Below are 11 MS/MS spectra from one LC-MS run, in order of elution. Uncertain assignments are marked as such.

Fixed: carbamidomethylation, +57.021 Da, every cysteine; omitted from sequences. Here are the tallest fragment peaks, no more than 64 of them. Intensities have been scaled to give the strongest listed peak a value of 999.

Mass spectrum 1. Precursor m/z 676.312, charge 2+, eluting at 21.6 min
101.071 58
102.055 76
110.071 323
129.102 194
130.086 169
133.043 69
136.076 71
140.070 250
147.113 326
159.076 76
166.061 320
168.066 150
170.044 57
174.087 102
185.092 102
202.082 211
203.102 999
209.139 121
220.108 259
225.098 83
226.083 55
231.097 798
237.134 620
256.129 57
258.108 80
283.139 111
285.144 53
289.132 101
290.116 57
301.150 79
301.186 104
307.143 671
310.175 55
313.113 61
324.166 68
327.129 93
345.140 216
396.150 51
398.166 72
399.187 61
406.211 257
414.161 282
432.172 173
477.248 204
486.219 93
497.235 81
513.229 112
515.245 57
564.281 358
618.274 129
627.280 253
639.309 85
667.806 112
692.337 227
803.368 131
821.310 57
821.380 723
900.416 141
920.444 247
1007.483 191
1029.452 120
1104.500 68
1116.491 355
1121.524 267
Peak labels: 147.11 [y1+ +K]; 307.14 [y2+ +C]; 406.21 [y3+ +V]; 477.25 [y4+ +A]; 564.28 [y5+ +S]; 692.34 [y6+ +Q]; 821.38 [y7+ +E]; 920.44 [y8+ +V]; 1007.48 [y9+ +S]; 1121.52 [y10+ +N]; 231.10 [b2+ +TE]; 345.14 [b3+ +N]; 432.17 [b4+ +S]; 129.10 [y1-H2O+]; 130.09 [y1-NH3+]; 289.13 [y2-H2O+]; 290.12 [y2-NH3+]; 803.37 [y7-H2O+]; 1104.50 [y10-NH3+]; 327.13 [b3-H2O+]; 414.16 [b4-H2O+]; 513.23 [b5-H2O+]; 203.10 [a2+]; 159.08 [internal SA]; 174.09 [internal NS-CO]; 202.08 [internal NS]; 258.11 [internal EQ]; 283.14 [internal NSV-H2O]; 301.15 [internal NSV]; 101.07 [imm(Q)]; 102.06 [imm(E)]; 133.04 [imm(C(cam))]
Matches:
1) TENSVEQSAVCK (prob. 99%)
Calculated mass: 1350.6085 Da; Residues the ladder does not order: T1-E2

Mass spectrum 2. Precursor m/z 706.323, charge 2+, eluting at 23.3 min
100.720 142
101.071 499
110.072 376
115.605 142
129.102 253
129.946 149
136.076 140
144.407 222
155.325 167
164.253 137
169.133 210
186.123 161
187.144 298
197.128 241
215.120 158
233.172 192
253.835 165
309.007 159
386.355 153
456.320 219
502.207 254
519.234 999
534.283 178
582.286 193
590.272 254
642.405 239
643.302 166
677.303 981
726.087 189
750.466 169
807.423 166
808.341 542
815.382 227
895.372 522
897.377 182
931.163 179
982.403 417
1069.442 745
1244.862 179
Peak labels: 519.23 [y4+]; 590.27 [y5+ +A]; 677.30 [y6+ +S]; 808.34 [y7+ +M]; 895.37 [y8+ +S]; 982.40 [y9+ +S]; 1069.44 [y10+ +S]; 502.21 [y4-NH3+]; 197.13 [b2-H2O+]; 187.14 [a2+]; 101.07 [imm(Q)]
Matches:
1) LTQSSSMSAPCSR (prob. 90%)
Calculated mass: 1410.6231 Da; Residues the ladder does not order: L1-Q3, P10-R13

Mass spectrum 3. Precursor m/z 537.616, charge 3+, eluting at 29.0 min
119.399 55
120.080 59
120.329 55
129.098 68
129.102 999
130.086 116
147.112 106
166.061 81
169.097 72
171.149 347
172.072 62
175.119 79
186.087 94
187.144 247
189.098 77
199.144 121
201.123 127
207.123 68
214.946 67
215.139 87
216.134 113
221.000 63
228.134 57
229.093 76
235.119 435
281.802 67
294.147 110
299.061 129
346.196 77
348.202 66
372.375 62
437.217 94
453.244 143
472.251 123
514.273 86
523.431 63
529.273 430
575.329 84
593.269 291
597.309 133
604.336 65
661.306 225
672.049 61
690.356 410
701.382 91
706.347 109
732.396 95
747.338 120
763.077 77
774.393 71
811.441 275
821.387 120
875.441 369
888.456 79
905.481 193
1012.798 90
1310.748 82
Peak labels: 147.11 [y1+ +K]; 294.15 [y2+ +M(ox)]; 593.27 [y6+]; 706.35 [y7+ +I]; 821.39 [y8+ +D]; 216.13 [b2+ +SK]; 346.20 [b6++]; 905.48 [b8+ +VD]; 453.24 [b8++]; 129.10 [y1-H2O+]; 130.09 [y1-NH3+]; 472.25 [y5-CH4SO+]; 529.27 [y6-CH4SO+]; 888.46 [b8-NH3+]
Matches:
1) SKPHIQVDIGGGQM(ox)K (prob. 99%)
Calculated mass: 1609.8246 Da; Residues the ladder does not order: S1-K2, P3-Q6, G10-Q13

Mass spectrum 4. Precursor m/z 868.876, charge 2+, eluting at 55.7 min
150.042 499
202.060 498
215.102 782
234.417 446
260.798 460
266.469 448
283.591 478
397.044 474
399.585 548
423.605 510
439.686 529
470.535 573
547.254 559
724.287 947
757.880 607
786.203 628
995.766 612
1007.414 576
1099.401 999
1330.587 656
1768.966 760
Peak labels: 724.29 [y6+]; 1099.40 [y9+ +EMD]; 215.10 [b2+ +VD]; 1330.59 [y12-CH4SO+]
Matches:
1) VDQPVVEMDGDEM(ox)TR (prob. 55%)

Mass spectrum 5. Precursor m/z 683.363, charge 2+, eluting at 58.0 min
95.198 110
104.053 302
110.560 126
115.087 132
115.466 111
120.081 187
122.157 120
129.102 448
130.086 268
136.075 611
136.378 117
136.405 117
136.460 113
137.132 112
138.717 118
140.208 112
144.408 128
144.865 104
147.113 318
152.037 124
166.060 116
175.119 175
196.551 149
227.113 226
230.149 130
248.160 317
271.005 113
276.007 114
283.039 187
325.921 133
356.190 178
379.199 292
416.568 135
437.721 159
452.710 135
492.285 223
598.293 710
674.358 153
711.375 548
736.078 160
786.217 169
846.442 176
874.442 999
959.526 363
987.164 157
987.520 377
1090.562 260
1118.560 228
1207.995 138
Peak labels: 147.11 [y1+ +K]; 248.16 [y2+ +T]; 379.20 [y3+ +M]; 492.29 [y4+ +L]; 598.29 [b6+]; 711.38 [b7+ +L]; 356.19 [b7++]; 874.44 [b8+ +Y]; 437.72 [b8++]; 987.52 [b9+ +L]; 1118.56 [b10+ +M]; 129.10 [y1-H2O+]; 130.09 [y1-NH3+]; 230.15 [y2-H2O+]; 227.11 [b2-NH3+]; 846.44 [a8+]; 959.53 [a9+]; 1090.56 [a10+]; 674.36 [parent-H2O++]; 104.05 [imm(M)]; 136.08 [imm(Y)]
Matches:
1) SRAPADLYLMTK (prob. 99%)
Calculated mass: 1364.7122 Da; Residues the ladder does not order: S1-D6

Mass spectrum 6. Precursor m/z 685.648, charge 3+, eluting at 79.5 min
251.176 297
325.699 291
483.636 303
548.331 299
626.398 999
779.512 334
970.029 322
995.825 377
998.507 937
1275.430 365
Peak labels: 626.40 [y5+]; 998.51 [y8+ +PCD]
Matches:
1) FADDMEGYKPCDPQIIR (prob. 60%)

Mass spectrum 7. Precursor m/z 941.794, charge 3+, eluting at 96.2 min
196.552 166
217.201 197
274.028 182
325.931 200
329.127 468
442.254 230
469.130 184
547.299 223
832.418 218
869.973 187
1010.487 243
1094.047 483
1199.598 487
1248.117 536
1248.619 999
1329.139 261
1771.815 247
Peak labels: 547.30 [y4+]; 1094.05 [y19++]; 1199.60 [y21++ +PN]; 1248.12 [y22++ +P]; 832.42 [y22+++]; 329.13 [b3+ +APC]; 1248.62 [y22++ isotope]
Matches:
1) APCPPNPINRPTYQGSNPISDVWSR (prob. 60%)

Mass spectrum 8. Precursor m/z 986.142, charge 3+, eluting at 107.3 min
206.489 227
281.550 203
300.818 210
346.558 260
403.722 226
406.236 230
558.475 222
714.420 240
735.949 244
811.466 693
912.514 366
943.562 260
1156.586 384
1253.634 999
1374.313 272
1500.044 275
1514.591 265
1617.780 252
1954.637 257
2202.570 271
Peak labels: 714.42 [y6+]; 811.47 [y7+ +P]; 406.24 [y7++]; 912.51 [y8+ +T]; 1156.59 [y10+ +ED]; 1253.63 [y11+ +P]; 1617.78 [y15+]
Matches:
1) MVVGQAGM(ox)PGPAGGLGGSYPEDTPPIETVR (prob. 35%)
2) M(ox)VVGQAGMPGPAGGLGGSYPEDTPPIETVR (prob. 20%)

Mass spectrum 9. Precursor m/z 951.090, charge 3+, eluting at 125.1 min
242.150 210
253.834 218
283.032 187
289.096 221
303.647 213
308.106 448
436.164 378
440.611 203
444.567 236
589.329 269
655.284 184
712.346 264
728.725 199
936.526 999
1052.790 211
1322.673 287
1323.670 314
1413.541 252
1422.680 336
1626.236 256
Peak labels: 589.33 [y5+]; 936.53 [y8+ +PHL]; 1422.68 [y11+ +YCY]; 308.11 [b2+ +FC]; 436.16 [b3+ +Q]; 242.15 [internal LQ]; 289.10 [internal CQ]
Matches:
1) FCQYLQLDDMDYCYPHLLSNQK (prob. 60%)

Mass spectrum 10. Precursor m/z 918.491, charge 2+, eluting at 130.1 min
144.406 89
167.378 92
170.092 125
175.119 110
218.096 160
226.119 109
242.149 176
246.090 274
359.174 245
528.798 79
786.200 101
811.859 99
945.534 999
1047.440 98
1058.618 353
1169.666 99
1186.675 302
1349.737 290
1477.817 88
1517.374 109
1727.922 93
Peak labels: 175.12 [y1+ +R]; 945.53 [y9+]; 1058.62 [y10+ +L]; 1186.68 [y11+ +Q]; 1349.74 [y12+ +Y]; 246.09 [b2+ +NM]; 359.17 [b3+ +L]; 218.10 [a2+]; 242.15 [internal LQ]
Matches:
1) NMLQYQLPTSLTSLAR (prob. 90%)
Calculated mass: 1834.9611 Da; Residues the ladder does not order: N1-M2, P8-A15

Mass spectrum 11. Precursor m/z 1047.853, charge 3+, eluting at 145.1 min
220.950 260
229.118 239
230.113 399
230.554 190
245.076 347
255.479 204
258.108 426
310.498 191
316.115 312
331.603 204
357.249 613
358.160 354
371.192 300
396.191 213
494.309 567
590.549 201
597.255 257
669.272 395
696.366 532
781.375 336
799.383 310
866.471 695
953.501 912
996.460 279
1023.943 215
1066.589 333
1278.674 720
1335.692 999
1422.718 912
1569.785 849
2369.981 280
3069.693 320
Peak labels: 357.25 [y3+ +PLK]; 494.31 [y4+ +H]; 696.37 [y6+ +SD]; 866.47 [y8+ +GI]; 953.50 [y9+ +S]; 1066.59 [y10+ +L]; 1278.67 [y12+ +PD]; 1335.69 [y13+ +G]; 1422.72 [y14+ +S]; 1569.79 [y15+ +F]; 258.11 [b2+ +QE]; 371.19 [b3+ +L]; 799.38 [b7+]; 597.26 [b5-H2O+]; 669.27 [b6-NH3+]; 781.38 [b7-H2O+]; 996.46 [b9-H2O+]; 230.11 [a2+]; 229.12 [internal LD]; 245.08 [internal DE]; 316.12 [internal DEA]; 358.16 [internal ELD]
Matches:
1) QELDEALTNMGLGSLFSGPDLSGISDHPLK (prob. 90%)
Calculated mass: 3140.5336 Da; Residues the ladder does not order: Q1-E2, D4-L7, T8-L15, P19-D20, G23-I24, S25-D26, P28-K30

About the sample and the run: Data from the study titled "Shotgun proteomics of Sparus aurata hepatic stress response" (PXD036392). Organism(s): Sparus aurata. Label-free shotgun proteomics of gilthead seabream liver to characterise the hepatic stress response. Three separate trials (overcrowding, repeated net handling with air exposure, and hypoxia) each compared a control group with a challenged group in triplicate tanks, with two fish sampled per tank. Conditions of this sample: material: liver; trial: net handling; time: 45 days. Protease used: trypsin. Acquisition instrument: Q Exactive.